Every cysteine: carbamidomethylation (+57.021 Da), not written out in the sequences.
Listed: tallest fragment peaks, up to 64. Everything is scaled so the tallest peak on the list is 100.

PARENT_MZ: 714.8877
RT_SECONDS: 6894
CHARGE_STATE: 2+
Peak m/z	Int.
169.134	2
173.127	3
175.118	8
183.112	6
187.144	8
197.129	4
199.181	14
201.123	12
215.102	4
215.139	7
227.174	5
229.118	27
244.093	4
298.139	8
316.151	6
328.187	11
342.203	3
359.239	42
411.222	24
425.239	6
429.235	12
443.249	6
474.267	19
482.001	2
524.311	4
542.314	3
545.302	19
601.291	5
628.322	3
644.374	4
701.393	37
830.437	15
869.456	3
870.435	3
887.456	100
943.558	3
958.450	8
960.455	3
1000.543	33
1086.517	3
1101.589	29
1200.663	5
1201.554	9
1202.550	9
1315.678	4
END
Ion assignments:
175.118 → y1
359.239 → y3
474.267 → y4
545.302 → y5
644.374 → y6
701.393 → y7
830.437 → y8
887.456 → y9
1000.543 → y10
1101.589 → y11
1200.663 → y12
1315.678 → y13
229.118 → b2
328.187 → b3
429.235 → b4
542.314 → b5
869.456 → y9-H2O
870.435 → y9-NH3
411.222 → b4-H2O
524.311 → b5-H2O
201.123 → a2
187.144 → internal TL-CO
197.129 → internal TL-H2O
215.102 → internal DV
215.139 → internal TL
244.093 → internal GEG
298.139 → internal DVT-H2O
316.151 → internal DVT
Peptide call: IDVTLGEGVAN[Deamidated]ALR
Match probability: 80%
Alternative assignments: IDVTLGEGVAN[Deamidated]AIR (15%)

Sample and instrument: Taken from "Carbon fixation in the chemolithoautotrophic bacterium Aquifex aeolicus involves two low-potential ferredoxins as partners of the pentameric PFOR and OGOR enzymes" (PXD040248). Biological source: Aquifex aeolicus. Conditions of this sample: strain: VF5; material: cells; medium: SME mineral medium with H2/CO2 and thiosulfate; time: late exponential phase; extract: soluble fraction. The protease used was trypsin. How were the spectra acquired? On Q Exactive, using HCD.